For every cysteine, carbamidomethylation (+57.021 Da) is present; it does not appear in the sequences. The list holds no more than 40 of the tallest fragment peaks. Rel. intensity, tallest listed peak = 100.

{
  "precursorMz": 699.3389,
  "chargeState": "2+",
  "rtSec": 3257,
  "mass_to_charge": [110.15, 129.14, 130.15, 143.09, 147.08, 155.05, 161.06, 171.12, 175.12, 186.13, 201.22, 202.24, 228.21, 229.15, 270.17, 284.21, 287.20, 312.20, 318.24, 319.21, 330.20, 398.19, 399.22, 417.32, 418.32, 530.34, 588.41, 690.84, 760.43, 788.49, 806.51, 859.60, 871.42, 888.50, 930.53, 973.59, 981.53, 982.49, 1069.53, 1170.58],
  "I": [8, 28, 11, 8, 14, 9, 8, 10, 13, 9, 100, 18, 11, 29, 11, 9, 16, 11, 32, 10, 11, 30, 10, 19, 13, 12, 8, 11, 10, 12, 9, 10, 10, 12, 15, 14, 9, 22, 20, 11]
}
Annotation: y(1) +K 147.08; y(3) +GN 318.24; y(5) +LV 530.34; y(9) 981.53; b(2) +DI 229.15; b(3) +T 330.20; y(1)-H2O 129.14; b(3)-H2O 312.20; a(2) 201.22; y(4) or b(4) 417.32
Best match: DITSGACYLVGNK (very strong, 99%)
Modified residues: only the fixed ones | Elemental formula: C59H96N16O21S | Calculated mass: 1396.6657 Da | Precursor error: -1.7 ppm | Bonds covered: 6 of 12 | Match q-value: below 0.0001

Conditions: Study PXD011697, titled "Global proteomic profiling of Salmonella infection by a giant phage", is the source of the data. Recorded for this sample: organism: Salmonella enterica serovar Typhimurium; material: cells; medium: M9CA medium with glucose. The protease here was trypsin. Instrument of acquisition: Orbitrap Fusion Lumos. Expect fragment mass errors of up to 0.5 m/z.